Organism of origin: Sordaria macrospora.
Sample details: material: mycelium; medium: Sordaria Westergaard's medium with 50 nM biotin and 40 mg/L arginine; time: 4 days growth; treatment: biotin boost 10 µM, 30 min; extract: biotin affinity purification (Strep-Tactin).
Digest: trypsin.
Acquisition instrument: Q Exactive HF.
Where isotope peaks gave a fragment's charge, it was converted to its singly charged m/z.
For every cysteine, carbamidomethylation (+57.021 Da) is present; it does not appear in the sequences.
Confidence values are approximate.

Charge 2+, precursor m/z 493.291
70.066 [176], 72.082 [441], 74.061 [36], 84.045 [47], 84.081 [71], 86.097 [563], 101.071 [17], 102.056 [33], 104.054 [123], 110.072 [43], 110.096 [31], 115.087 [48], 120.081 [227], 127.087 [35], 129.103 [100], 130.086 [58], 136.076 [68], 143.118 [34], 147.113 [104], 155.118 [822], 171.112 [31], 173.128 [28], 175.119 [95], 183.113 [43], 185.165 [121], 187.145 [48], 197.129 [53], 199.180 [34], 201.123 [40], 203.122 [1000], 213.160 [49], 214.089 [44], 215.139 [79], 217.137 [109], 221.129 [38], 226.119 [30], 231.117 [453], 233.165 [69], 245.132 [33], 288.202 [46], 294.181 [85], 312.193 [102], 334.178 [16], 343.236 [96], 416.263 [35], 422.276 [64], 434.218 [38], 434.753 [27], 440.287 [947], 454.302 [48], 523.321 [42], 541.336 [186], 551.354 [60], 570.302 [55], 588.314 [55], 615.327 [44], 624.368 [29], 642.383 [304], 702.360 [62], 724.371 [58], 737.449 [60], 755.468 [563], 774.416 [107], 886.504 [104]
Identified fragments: 147.11 (y1); 343.24 (y3); 440.29 (y4); 541.34 (y5); 642.38 (y6); 755.47 (y7); 886.50 (y8); 231.12 (b2); 129.10 (y1-18); 130.09 (y1-17); 422.28 (y4-18); 523.32 (y5-18); 624.37 (y6-18); 434.75 (y8-18^2); 203.12 (a2); 187.15 (internal LT-28); 197.13 (internal PV); 215.14 (internal LT); 217.14 (internal ML-28); 245.13 (internal ML); 294.18 (internal PPV); 70.07 (immonium P); 72.08 (immonium V); 74.06 (immonium T); 84.08 (immonium K-17); 86.10 (immonium L/I); 104.05 (immonium M)
Interpretation: VMLTTPPVK
Estimated probability: 0.99
PTMs: none; Matched intensity: 68%; Cleavages seen: 7 of 8; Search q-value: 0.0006; Species: Sordaria macrospora